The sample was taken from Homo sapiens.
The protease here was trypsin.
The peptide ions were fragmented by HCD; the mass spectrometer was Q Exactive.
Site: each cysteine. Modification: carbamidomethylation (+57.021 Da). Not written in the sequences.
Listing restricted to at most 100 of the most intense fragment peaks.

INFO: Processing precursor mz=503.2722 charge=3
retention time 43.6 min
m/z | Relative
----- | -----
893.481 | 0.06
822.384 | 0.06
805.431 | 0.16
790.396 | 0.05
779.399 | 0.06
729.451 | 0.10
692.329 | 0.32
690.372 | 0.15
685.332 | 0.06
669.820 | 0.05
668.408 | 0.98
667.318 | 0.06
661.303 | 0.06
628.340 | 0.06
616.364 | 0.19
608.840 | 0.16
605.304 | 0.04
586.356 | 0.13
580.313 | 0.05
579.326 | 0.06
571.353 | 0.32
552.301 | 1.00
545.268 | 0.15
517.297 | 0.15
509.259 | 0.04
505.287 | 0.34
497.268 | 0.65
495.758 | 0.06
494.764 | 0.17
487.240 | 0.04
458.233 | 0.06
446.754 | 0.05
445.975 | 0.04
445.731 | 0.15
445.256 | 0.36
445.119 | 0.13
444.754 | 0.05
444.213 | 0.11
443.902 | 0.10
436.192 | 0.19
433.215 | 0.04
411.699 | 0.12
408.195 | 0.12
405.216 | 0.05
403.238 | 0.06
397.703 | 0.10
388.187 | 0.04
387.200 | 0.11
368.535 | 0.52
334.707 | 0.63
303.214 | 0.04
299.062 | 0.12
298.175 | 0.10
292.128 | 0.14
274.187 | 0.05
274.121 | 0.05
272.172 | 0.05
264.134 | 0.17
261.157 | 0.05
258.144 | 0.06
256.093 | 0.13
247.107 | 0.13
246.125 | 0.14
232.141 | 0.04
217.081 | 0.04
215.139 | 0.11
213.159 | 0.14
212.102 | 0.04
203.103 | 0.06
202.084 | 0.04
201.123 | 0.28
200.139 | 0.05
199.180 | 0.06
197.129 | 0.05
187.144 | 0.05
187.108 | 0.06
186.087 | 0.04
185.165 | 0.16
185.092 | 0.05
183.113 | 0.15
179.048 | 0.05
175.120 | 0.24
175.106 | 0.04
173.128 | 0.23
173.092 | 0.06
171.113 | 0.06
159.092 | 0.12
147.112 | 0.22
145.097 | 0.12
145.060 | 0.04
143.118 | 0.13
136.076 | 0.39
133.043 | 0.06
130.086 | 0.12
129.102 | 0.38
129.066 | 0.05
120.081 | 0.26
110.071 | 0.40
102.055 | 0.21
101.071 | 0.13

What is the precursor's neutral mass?
1506.795 Da, found by subtracting 1.00728 from the m/z and multiplying the difference by 3.

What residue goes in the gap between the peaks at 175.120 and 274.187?
A difference of 99.067 is observed; it matches valine (V), residue mass 99.068.

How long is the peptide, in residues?
The peptide has 13 residues.

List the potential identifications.
QYLPNSHPPTVVR
Confidence in the match: near certain

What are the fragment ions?
101.071 a1, 110.071 immonium H, 136.076 immonium Y, 173.128 internal TV-28, 175.120 y1, 183.113 internal TV-18, 201.123 internal TV, 212.102 internal PN, 264.134 a2, 274.121 b2-18, 274.187 y2, 292.128 b2, 298.175 internal PTV, 334.707 y6^2, 368.535 y10^3, 387.200 b3-18, 388.187 b3-17, 403.238 y7^2, 405.216 b3, 411.699 b7-18^2, 436.192 internal PNSH, 446.754 y8^2, 494.764 y9-18^2, 497.268 precursor-18^3, 552.301 y10^2, 571.353 y5, 608.840 y11^2, 668.408 y6, 685.332 b6-18, 690.372 y12^2, 822.384 b7-18